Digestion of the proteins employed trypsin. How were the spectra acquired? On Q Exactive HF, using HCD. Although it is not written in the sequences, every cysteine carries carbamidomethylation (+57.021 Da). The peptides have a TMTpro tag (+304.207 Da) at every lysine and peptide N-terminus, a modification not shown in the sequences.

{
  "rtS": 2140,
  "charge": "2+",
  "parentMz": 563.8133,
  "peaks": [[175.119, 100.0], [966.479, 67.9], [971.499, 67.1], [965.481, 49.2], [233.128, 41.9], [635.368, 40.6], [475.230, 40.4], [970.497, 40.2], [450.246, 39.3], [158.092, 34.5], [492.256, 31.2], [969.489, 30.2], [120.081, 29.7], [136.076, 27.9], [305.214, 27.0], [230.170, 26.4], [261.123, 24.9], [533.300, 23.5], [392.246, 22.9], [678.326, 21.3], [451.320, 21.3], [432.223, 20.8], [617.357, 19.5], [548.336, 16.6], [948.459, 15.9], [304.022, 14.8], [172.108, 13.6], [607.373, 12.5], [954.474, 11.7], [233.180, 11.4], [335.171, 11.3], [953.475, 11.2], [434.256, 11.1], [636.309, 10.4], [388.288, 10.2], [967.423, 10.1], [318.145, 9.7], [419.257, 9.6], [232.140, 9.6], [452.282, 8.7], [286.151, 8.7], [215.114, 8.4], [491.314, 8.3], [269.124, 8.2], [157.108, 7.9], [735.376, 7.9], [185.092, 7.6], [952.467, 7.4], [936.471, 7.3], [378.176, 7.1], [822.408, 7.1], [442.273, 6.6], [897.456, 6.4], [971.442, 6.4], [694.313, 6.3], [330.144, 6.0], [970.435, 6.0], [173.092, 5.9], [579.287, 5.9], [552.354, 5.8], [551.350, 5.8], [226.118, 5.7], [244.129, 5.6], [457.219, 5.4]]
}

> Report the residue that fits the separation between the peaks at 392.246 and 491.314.
They sit 99.068 apart, and that matches valine (V) (residue mass 99.068).

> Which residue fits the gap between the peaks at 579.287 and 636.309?
It works out to 57.022, which fits glycine (G) (residue mass 57.021).

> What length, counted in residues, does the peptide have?
It has 8 residues.

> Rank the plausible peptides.
SVGSPYGR - 0.99

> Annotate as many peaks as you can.
136.076: Y immonium; 157.108: y1-H2O; 158.092: y1-NH3; 175.119: y1; 215.114: y2-NH3; 226.118: internal-VGS-H2O; 232.140: y2; 244.129: internal-VGS; 305.214: tag ion; 318.145: internal-PYG; 378.176: y3-NH3; 392.246: b1; 475.230: y4-NH3; 491.314: b2; 492.256: y4; 548.336: b3; 579.287: y5; 607.373: a4; 617.357: b4-H2O; 635.368: b4; 636.309: y6; 735.376: y7

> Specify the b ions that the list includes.
b1, b2, b3 and b4.

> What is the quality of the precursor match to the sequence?
The error is +1.5 ppm, given a calculated m/z of 563.8124.

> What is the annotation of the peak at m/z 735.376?
m/z: 735.376 | Ion: y7 | Description: the last 7 residues (VGSPYGR), charge 1+